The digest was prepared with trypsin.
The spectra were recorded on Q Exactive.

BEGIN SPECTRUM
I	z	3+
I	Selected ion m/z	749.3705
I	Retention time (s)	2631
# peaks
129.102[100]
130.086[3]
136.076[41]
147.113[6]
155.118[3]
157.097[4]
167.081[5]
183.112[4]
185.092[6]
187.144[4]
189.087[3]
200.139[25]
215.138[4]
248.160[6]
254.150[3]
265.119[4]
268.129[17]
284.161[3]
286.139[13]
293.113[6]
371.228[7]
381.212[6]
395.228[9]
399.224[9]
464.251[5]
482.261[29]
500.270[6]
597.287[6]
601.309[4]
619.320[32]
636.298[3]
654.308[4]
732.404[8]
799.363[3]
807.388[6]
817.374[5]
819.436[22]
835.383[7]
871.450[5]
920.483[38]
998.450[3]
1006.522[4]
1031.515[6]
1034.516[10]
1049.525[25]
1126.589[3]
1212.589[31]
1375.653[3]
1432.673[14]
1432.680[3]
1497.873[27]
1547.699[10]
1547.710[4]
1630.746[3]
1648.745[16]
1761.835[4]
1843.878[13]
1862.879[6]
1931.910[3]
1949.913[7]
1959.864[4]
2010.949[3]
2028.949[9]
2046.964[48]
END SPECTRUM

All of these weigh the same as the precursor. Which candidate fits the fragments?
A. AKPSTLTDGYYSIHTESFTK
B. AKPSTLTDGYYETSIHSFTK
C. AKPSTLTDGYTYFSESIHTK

B fits best.

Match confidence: 0.99
Peak assignments: 129.102 y1-H2O, 130.086 y1-NH3, 136.076 imm Y, 147.113 y1, 157.097 internal PS-CO, 167.081 internal PS-H2O, 183.112 b2-NH3, 185.092 internal PS, 187.144 internal TL-CO, 189.087 internal ST, 200.139 b2, 215.138 internal TL, 248.160 y2, 265.119 internal YE-CO, 268.129 internal PST-H2O, 286.139 internal PST, 293.113 internal YE, 395.228 y3, 399.224 internal PSTL, 464.251 y4-H2O, 482.261 y4, 500.270 internal PSTLT, 601.309 y5-H2O, 619.320 y5, 732.404 y6, 819.436 y7, 871.450 b9, 920.483 y8, 1006.522 a10, 1031.515 y9-H2O, 1034.516 b10, 1049.525 y9, 1212.589 y10, 1375.653 y11, 1432.673 y12, 1547.699 y13, 1630.746 y14-H2O, 1648.745 y14, 1761.835 y15, 1862.879 y16, 1931.910 y17-H2O, 1949.913 y17, 2028.949 y18-H2O, 2046.964 y18